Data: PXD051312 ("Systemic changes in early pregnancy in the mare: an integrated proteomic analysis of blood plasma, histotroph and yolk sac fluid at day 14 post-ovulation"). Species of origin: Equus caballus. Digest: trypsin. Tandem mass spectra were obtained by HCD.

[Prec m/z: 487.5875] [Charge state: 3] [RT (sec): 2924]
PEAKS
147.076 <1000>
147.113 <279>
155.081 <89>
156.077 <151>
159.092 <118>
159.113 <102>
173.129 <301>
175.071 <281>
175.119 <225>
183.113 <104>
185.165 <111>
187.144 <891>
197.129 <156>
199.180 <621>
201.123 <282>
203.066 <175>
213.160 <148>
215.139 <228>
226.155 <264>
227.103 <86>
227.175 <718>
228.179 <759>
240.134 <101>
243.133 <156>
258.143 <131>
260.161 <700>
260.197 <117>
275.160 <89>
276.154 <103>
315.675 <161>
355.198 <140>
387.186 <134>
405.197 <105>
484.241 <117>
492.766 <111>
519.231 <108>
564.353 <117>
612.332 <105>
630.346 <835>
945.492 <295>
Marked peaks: 630.346 (y5) | 945.492 (y8) | 175.071 (a2) | 147.113 (y1) | 203.066 (b2) | 315.675 (y5++) | 355.198 (int(PKE)) | 387.186 (y3-H2O) | 258.143 (y2-H2O) | 484.241 (int(PKEE)) | 612.332 (y5-H2O) | 405.197 (y3) | 276.154 (y2)
Best match: DSVTISLDPKEEK (confidence 0.99)
Modifications: none
Backbone bonds with an ion: 6 of 12
Protein match: protein-glutamine gamma-glutamyltransferase (TGM3, F6YMM5)
Precursor neutral mass: 1459.741 Da
Residues whose order the peaks leave open: D1-S2, V3-I5, S6-D8, P9-K10